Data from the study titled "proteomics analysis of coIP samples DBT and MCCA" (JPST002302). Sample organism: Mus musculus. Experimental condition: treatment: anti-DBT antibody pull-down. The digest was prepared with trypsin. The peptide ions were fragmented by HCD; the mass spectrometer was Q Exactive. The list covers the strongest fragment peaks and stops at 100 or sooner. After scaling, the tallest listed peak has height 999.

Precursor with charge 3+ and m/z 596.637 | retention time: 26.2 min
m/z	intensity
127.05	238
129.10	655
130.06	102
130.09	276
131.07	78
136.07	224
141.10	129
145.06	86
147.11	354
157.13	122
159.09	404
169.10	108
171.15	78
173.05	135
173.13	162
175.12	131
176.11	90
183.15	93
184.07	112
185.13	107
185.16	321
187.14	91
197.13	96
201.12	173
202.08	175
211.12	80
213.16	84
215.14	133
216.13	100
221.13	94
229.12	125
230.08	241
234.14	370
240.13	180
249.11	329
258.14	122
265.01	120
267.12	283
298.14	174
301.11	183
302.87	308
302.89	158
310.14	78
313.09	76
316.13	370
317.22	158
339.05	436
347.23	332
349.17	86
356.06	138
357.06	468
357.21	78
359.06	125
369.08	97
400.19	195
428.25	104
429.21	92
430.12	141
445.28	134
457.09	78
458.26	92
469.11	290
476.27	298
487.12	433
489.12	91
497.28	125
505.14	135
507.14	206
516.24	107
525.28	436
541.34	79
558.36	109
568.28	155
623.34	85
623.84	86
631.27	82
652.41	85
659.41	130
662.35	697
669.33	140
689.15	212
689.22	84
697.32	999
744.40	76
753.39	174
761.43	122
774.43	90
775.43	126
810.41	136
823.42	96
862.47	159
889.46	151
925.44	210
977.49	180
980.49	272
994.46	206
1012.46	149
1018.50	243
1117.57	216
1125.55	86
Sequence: NDALEKVEDDTLQGLK (0.99)
Mods: none
Elemental formula: C75H126N20O30
Calculated monoisotopic mass: 1786.8949 Da
Intensity explained: 19%
Backbone bonds with an ion: 12 of 15
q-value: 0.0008
From protein: Very long-chain specific acyl-CoA dehydrogenase, mitochondrial (Acadvl, P50544)
Location: 123-138
Organism: Mus musculus
Observed mass: 1786.889 Da
Residues the ladder does not order: N1-D2, L4-E5, G14-L15
Fragment annotation: y1-H2O 129.10, y1 147.11, y1-NH3 130.09, y9 1018.50, b2 230.08, y10 1117.57, b3 301.11, a2 202.08, y3 317.22, y8 889.46, y4 445.28, y6 659.41, y5 558.36, y4-NH3 428.25, y7 774.43, y11(2+) 13C 623.84, y11(2+) 623.34, y5-NH3 541.34, y13(2+) 744.40
Another precursor seems to contribute: GDARPAEIDSLWEISK, charge 3, m/z 596.30; its peaks: b2 173.05, y2 234.14, y3 347.23, b4 400.19, y4 476.27, b6 568.28, y5 662.35, b7 697.32, y6 775.43, b8 810.41, y7 862.47, b9 925.44, y8 977.49, b10 1012.46, b11 1125.55